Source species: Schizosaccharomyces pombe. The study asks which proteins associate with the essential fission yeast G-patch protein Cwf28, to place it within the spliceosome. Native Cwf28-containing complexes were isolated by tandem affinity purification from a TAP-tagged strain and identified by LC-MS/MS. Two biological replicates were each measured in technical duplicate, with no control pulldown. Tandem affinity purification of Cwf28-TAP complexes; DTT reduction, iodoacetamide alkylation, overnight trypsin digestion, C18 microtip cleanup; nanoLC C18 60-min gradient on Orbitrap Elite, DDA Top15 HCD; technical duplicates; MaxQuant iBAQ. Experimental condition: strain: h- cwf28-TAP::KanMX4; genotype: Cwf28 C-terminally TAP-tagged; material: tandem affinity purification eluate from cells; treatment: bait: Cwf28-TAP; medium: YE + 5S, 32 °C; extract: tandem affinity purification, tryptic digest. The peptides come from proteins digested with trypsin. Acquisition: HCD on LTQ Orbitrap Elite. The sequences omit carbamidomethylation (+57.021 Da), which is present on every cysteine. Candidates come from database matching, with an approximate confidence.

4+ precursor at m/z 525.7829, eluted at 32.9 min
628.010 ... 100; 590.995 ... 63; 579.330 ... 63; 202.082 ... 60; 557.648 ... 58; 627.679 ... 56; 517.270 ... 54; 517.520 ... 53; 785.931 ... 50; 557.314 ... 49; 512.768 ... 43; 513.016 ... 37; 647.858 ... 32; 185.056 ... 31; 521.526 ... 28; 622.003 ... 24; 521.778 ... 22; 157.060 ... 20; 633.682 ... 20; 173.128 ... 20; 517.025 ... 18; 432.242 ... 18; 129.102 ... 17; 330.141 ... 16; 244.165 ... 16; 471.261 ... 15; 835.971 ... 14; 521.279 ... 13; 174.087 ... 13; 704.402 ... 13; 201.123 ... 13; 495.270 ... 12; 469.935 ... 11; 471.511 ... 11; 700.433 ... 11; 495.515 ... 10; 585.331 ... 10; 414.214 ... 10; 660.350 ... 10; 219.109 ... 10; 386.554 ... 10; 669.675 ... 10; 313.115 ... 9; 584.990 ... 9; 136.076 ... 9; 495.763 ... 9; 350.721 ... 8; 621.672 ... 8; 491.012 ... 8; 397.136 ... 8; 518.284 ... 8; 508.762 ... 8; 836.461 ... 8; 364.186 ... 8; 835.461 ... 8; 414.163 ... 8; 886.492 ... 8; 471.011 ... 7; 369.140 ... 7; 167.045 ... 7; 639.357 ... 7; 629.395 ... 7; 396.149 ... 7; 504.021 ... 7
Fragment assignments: 244.165 = y2 +PK, 629.395 = y5 +EKK, 700.433 = y6 +A, 350.721 = y6++, 579.330 = y11++, 386.554 = y11+++, 647.858 = y12++ +H, 432.242 = y12+++, 704.402 = y13++ +I, 469.935 = y13+++, 785.931 = y14++ +Y, 835.461 = y15++ +V, 557.314 = y15+++, 590.995 = y16+++ +T, 633.682 = y17+++ +Q, 504.021 = y18++++ +N, 202.082 = b2 +SN, 330.141 = b3 +Q, 129.102 = y1-H2O, 185.056 = b2-NH3, 313.115 = b3-NH3, 414.163 = b4-NH3, 174.087 = a2, 521.279 = prec-H2O++++, 521.526 = prec-NH3++++, 173.128 = int. TV-CO, 201.123 = int. TV, 364.186 = int. TVY, 414.214 = int. YIH, 136.076 = immonium Y, 521.778 = prec-NH3++++ 13C, 557.648 = y15+++ 13C
Top candidate: SNQTVYIHPSSSVAEKKPK, probability 99%
Chemical formula: C92H150N26O30 | Precursor mass error: +0.7 ppm | Matched intensity: 54% | Backbone bonds with an ion: 11 of 18 | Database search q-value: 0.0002 | Taxon: Schizosaccharomyces pombe | Measured neutral mass: 2099.102 Da | Residues whose order the peaks leave open: P9-V13, E15-K17, P18-K19